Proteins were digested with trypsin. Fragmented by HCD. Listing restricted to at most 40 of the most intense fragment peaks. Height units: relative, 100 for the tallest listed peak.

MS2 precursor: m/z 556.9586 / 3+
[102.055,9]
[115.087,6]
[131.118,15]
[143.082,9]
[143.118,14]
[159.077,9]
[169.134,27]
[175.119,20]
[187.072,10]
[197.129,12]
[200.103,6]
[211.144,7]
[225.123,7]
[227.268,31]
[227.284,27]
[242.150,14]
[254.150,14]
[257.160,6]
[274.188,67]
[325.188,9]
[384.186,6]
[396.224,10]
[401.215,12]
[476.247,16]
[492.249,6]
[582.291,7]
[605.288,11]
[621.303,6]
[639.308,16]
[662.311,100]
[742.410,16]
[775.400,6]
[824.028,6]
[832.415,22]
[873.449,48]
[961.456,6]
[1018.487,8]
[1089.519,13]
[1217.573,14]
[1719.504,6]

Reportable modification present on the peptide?
No, none.

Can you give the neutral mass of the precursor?
1667.854 Da, where the mass equals 3 times (m/z − 1.00728).

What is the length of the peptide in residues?
It contains 18 residues.

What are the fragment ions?
175.119 -> y1+ | 274.188 -> y2+ | 476.247 -> y4+ | 605.288 -> y5+ | 662.311 -> y6+ | 775.400 -> y7+ | 832.415 -> y8+ | 961.456 -> y9+ | 1018.487 -> y10+ | 1089.519 -> y11+ | 1217.573 -> y13+ | 143.082 -> b2+ | 257.160 -> y2-NH3+ | 115.087 -> a2+ | 159.077 -> int. GE-CO | 169.134 -> int. PV-CO | 187.072 -> int. GE | 197.129 -> int. PV | 200.103 -> int. GAA | 211.144 -> int. IP | 254.150 -> int. PVG | 325.188 -> int. PVGA | 396.224 -> int. PVGAA | 102.055 -> imm E

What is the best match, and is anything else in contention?
* AAIPVGAAGEGIGESDVR (very high)

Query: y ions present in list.
y1, y2, y4, y5, y6, y7, y8, y9, y10, y11 and y13.